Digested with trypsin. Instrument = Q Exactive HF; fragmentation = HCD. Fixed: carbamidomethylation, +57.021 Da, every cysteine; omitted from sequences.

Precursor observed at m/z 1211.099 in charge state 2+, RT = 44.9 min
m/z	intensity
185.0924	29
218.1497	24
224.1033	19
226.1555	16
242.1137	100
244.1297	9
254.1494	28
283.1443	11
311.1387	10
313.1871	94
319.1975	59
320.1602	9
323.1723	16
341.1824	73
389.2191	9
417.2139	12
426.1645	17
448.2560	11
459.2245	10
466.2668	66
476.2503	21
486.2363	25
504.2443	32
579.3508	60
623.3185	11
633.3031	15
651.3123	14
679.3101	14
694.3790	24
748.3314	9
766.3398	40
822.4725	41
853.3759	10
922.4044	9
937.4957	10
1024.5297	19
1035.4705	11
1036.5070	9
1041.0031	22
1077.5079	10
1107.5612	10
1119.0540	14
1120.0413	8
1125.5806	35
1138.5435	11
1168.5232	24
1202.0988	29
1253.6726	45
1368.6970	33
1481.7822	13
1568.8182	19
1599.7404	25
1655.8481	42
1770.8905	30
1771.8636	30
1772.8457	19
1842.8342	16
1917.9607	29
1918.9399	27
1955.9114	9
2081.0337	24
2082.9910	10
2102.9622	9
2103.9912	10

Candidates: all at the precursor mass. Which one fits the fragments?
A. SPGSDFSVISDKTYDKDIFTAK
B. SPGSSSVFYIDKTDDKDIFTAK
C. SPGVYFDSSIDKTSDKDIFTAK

Answer C: SPGVYFDSSIDKTSDKDIFTAK.

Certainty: 99%
What each peak is: [(185.0924, "b2"), (218.1497, "y2"), (224.1033, "b3-H2O"), (242.1137, "b3"), (244.1297, "int. DK"), (254.1494, "int. PGV"), (283.1443, "int. YF-CO"), (311.1387, "int. YF"), (313.1871, "a4"), (319.1975, "y3"), (320.1602, "int. GVY"), (323.1723, "b4-H2O"), (341.1824, "b4"), (417.2139, "int. PGVY"), (426.1645, "int. YFD"), (448.2560, "y4-H2O"), (466.2668, "y4"), (476.2503, "a5"), (486.2363, "b5-H2O"), (504.2443, "b5"), (579.3508, "y5"), (623.3185, "a6"), (633.3031, "b6-H2O"), (651.3123, "b6"), (679.3101, "int. PGVYFD"), (694.3790, "y6"), (748.3314, "b7-H2O"), (766.3398, "b7"), (822.4725, "y7"), (853.3759, "b8"), (922.4044, "b9-H2O"), (937.4957, "y8"), (1024.5297, "y9"), (1035.4705, "b10-H2O"), (1041.0031, "y18²⁺"), (1107.5612, "y10-H2O"), (1119.0540, "y20²⁺"), (1125.5806, "y10"), (1168.5232, "b11"), (1202.0988, "parent-H2O²⁺"), (1253.6726, "y11"), (1368.6970, "y12"), (1481.7822, "y13"), (1568.8182, "y14"), (1655.8481, "y15"), (1770.8905, "y16"), (1842.8342, "b17"), (1917.9607, "y17"), (1955.9114, "b18"), (2081.0337, "y18")]